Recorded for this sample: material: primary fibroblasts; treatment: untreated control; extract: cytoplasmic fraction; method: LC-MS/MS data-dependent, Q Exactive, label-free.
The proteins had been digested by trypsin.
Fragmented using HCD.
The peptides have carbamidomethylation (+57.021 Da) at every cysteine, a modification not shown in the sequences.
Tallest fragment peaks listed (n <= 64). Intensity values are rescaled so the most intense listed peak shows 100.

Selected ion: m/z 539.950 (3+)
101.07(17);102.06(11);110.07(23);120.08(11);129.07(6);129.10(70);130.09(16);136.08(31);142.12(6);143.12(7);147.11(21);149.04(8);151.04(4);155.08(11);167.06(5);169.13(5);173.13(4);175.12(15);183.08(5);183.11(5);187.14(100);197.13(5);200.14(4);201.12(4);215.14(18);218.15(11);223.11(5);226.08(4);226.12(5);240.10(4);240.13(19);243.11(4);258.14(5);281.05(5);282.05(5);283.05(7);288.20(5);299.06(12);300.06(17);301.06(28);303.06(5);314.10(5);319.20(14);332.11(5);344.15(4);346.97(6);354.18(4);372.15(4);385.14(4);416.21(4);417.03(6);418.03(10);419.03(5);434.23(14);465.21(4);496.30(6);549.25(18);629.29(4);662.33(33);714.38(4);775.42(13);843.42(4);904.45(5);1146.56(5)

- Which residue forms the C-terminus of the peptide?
  It is lysine (K).

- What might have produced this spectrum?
  TLEKNQEILDDTAK (prob. 99%)

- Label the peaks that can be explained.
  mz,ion
101.07,imm. Q
102.06,imm. E
129.10,y1-H2O
130.09,y1-NH3
147.11,y1
187.14,a2
197.13,b2-H2O
200.14,y2-H2O
201.12,y2-NH3
215.14,b2
218.15,y2
314.10,internal-DDT-H2O
319.20,y3
332.11,internal-DDT
344.15,internal-LDD
416.21,y4-H2O
434.23,y4
549.25,y5
662.33,y6
714.38,b6
775.42,y7
843.42,b7
904.45,y8
1146.56,y10

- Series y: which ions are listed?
  y1, y2, y3, y4, y5, y6, y7, y8 and y10.